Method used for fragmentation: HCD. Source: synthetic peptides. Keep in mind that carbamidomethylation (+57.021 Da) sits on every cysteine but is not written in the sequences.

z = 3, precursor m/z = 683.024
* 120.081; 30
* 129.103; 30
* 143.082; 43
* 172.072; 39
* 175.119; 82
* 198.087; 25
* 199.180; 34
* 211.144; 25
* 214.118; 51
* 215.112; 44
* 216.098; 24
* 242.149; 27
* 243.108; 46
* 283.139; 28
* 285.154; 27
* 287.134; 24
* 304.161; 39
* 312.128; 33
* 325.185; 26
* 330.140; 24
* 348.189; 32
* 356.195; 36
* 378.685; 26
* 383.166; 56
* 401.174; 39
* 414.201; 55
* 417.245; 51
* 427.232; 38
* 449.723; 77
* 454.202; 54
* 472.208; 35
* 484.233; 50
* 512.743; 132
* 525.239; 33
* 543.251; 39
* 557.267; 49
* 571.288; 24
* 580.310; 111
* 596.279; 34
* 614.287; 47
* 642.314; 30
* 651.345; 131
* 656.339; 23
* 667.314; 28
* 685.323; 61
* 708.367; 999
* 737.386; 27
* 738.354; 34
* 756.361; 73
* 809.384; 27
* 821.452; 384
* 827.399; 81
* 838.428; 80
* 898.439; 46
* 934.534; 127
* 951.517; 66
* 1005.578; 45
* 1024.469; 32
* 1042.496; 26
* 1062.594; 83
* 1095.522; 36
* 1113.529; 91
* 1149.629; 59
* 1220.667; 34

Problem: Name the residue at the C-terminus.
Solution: Arginine, i.e. R.

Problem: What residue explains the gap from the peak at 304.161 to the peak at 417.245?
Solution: Taking the difference yields 113.084, in agreement with leucine or isoleucine (L/I), residue mass 113.084.

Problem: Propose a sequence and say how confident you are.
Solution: GGGASAAAAAAAASGALLGAYLER, 0.99

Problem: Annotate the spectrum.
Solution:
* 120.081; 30 [unknown]
* 129.103; 30 [unknown]
* 143.082; 43 [AA internal]
* 172.072; 39 [b3]
* 175.119; 82 [y1]
* 198.087; 25 [GAS-H2O internal]
* 199.180; 34 [unknown]
* 211.144; 25 [unknown]
* 214.118; 51 [AAA internal]
* 215.112; 44 [a4]
* 216.098; 24 [GAS internal]
* 242.149; 27 [GAL internal]
* 243.108; 46 [b4]
* 283.139; 28 [unknown]
* 285.154; 27 [AAAA internal]
* 287.134; 24 [y2-NH3]
* 304.161; 39 [y2]
* 312.128; 33 [b5-H2O]
* 325.185; 26 [unknown]
* 330.140; 24 [b5]
* 348.189; 32 [AYL internal]
* 356.195; 36 [unknown]
* 378.685; 26 [unknown]
* 383.166; 56 [b6-H2O]
* 401.174; 39 [b6]
* 414.201; 55 [unknown]
* 417.245; 51 [y3]
* 427.232; 38 [unknown]
* 449.723; 77 [unknown]
* 454.202; 54 [b7-H2O]
* 472.208; 35 [b7]
* 484.233; 50 [unknown]
* 512.743; 132 [unknown]
* 525.239; 33 [b8-H2O]
* 543.251; 39 [b8]
* 557.267; 49 [unknown]
* 571.288; 24 [unknown]
* 580.310; 111 [y4]
* 596.279; 34 [b9-H2O]
* 614.287; 47 [b9]
* 642.314; 30 [unknown]
* 651.345; 131 [y5]
* 656.339; 23 [unknown]
* 667.314; 28 [b10-H2O]
* 685.323; 61 [b10]
* 708.367; 999 [y6]
* 737.386; 27 [unknown]
* 738.354; 34 [b11-H2O]
* 756.361; 73 [b11]
* 809.384; 27 [b12-H2O]
* 821.452; 384 [y7]
* 827.399; 81 [b12]
* 838.428; 80 [unknown]
* 898.439; 46 [b13]
* 934.534; 127 [y8]
* 951.517; 66 [unknown]
* 1005.578; 45 [y9]
* 1024.469; 32 [b15-H2O]
* 1042.496; 26 [b15]
* 1062.594; 83 [y10]
* 1095.522; 36 [b16-H2O]
* 1113.529; 91 [b16]
* 1149.629; 59 [y11]
* 1220.667; 34 [y12]

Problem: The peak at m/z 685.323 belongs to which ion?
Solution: m/z 685.323 is due to b10, that is, the first 10 residues (GGGASAAAAA), charge 1+.

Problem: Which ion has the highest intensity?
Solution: The peak at m/z 708.367 belongs to y6, i.e. the last 6 residues (GAYLER), charge 1+.

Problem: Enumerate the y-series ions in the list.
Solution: y1, y2, y3, y4, y5, y6, y7, y8, y9, y10, y11 and y12.

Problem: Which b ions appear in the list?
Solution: b3, b4, b5, b6, b7, b8, b9, b10, b11, b12, b13, b15 and b16.